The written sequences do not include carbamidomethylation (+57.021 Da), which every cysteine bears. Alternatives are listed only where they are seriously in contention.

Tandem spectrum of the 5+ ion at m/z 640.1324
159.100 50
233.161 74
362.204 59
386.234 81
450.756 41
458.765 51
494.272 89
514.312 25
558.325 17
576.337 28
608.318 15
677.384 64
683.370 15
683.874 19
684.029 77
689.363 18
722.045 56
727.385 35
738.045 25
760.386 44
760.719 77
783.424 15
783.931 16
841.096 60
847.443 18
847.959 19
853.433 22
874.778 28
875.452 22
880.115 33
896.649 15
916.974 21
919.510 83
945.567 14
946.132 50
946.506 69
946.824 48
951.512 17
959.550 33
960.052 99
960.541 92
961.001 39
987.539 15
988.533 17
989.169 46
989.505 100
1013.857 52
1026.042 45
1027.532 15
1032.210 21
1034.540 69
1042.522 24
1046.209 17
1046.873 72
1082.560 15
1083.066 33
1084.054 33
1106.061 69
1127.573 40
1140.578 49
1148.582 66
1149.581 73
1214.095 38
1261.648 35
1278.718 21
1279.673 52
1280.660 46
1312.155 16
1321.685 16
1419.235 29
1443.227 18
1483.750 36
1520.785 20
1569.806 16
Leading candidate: SKELTTEIDNNIEQISSYKSEITELRR
Certainty: confident, 99%
PTMs: none
Formula: C135H226N38O51
Calculated mass: 3195.6259 Da
Error: -0.1 ppm
Backbone bonds with an ion: 15 of 26
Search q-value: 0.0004
Protein match: Keratin, type I cytoskeletal 10 (KRT10, P13645)
Location: 344-370
Residues the ladder does not order: S1-K2, L4-T5, E7-I8, N11-I12, E13-Q14, I15-S16, S17-Y18, I22-R26
Explained peaks: 159.100 z(1); 233.161 c(2); 362.204 c(3); 386.234 z(6)(2+); 450.756 z(7)(2+); 494.272 z(8)(2+); 558.325 z(9)(2+); 576.337 c(5); 608.318 z(15)(3+); 677.384 c(6); 683.370 z(11)(2+); 683.874 z(11)(2+) 13C; 684.029 z(17)(3+); 722.045 z(18)(3+); 760.386 z(19)(3+); 760.719 z(19)(3+) 13C; 783.424 z(13)(2+); 783.931 z(13)(2+) 13C; 841.096 z(21)(3+); 874.778 z(22)(3+); 916.974 c(16)(2+); 919.510 c(8); 987.539 z(8); 988.533 z(8) 13C; 989.169 z(25)(3+); 989.505 z(25)(3+) 13C; 1013.857 c(26)(3+); 1034.540 c(9); 1082.560 z(18)(2+); 1083.066 z(18)(2+) 13C; 1106.061 c(19)(2+); 1148.582 c(10); 1149.581 c(20)(2+); 1214.095 c(21)(2+)

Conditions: The analysed material came from Homo sapiens. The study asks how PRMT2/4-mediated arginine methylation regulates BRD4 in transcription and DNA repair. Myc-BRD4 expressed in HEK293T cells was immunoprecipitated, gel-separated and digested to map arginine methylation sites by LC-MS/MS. Recorded for this sample: strain: HEK293T; material: Myc-BRD4 immunoprecipitate gel band; genotype: overexpression of Myc-BRD4. Proteins were proteolysed with trypsin. Which instrument and fragmentation? Orbitrap Fusion Lumos and ETD.